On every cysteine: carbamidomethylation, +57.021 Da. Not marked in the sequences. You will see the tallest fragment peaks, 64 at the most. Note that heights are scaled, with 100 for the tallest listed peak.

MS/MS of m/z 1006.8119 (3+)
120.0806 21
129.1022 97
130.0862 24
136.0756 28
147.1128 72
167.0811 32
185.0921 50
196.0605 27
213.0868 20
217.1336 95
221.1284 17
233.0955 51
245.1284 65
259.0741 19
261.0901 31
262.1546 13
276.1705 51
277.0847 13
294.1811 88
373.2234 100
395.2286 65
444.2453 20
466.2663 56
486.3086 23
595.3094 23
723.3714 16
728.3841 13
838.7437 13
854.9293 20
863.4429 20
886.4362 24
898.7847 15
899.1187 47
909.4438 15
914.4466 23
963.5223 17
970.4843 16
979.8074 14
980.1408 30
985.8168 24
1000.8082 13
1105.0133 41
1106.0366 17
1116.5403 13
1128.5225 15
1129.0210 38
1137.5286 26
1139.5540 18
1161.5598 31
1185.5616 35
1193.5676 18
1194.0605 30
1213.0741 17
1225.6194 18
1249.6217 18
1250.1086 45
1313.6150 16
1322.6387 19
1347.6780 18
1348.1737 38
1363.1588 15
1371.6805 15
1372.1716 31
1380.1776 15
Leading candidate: EM(+15.99)PFKINQEEQRPVQMMYQEATFK
Reliability: 80%
Neutral mass: 3017.414 Da
Matched peaks:
* 120.08 = Imm-F
* 129.10 = y_1-H2O
* 130.09 = y_1-NH3
* 136.08 = Imm-Y
* 147.11 = y_1
* 213.09 = b_2-CH4SO
* 259.07 = b_2-H2O
* 276.17 = y_2-H2O
* 277.08 = b_2
* 294.18 = y_2
* 373.22 = internal PFK
* 395.23 = y_3
* 466.27 = y_4
* 486.31 = internal PFKI
* 595.31 = y_5
* 723.37 = y_6
* 886.44 = y_7
* 1000.81 = parent-H2O(3+)
* 1129.02 = y_18(2+)
* 1185.56 = y_19(2+)
* 1249.62 = y_20(2+)
* 1363.16 = y_22-NH3(2+)
* 1371.68 = y_22(2+)
* 1372.17 = y_22(2+)+i

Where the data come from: This one is from Homo sapiens. Conditions of this sample: clinical group: histologically normal; time: fetal; material: ovary; extract: basic reversed-phase peptide fractionation; method: basic reversed-phase fractionation, LTQ Orbitrap Elite; fraction: 20. enzyme=trypsin. Precursor fragmentation: HCD.